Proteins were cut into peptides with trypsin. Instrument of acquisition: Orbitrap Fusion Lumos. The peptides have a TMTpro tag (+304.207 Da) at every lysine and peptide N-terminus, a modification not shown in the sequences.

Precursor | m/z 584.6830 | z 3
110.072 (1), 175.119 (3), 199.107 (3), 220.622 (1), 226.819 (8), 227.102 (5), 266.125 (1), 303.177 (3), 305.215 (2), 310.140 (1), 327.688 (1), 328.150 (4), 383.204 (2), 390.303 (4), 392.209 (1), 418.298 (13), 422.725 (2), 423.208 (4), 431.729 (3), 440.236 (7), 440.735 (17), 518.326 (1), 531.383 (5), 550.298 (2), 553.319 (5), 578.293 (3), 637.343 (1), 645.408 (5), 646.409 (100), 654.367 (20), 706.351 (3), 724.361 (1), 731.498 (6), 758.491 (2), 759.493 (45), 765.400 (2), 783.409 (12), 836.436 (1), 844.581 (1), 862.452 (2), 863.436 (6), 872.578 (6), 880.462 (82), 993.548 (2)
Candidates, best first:
1. ILDIIPETLHQR	0.99
Elemental formula: C73[13C]7H135N19[15N]2O22 | Error: +0.3 ppm | Cleavages seen: 11 of 11
Annotated peaks: 646.409 [b3]; 880.462 [y7]; 759.493 [b4]; 654.367 [y5]; 440.735 [y7^2]; 418.298 [b1]; 783.409 [y6]; 440.236 [y3]; 872.578 [b5]; 863.436 [y7-17]; 731.498 [a4]; 531.383 [b2]; 227.102 [int PE]; 553.319 [y4]; 423.208 [y3-17]; 328.150 [int PET]; 390.303 [a1]; 199.107 [int PE-28]; 578.293 [int PETLH]; 303.177 [y2]; 706.351 [int PETLHQ]; 431.729 [y7-18^2]; 175.119 [y1]; 862.452 [y7-18]; 993.548 [y8]; 765.400 [y6-18]; 305.215 [whole tag]; 383.204 [y6-18^2]; 266.125 [int HQ]; 310.140 [int PET-18]; 327.688 [y5^2]; 110.072 [H immonium]; 220.622 [y3^2]; 844.581 [a5]; 392.209 [y6^2]; 637.343 [y5-17]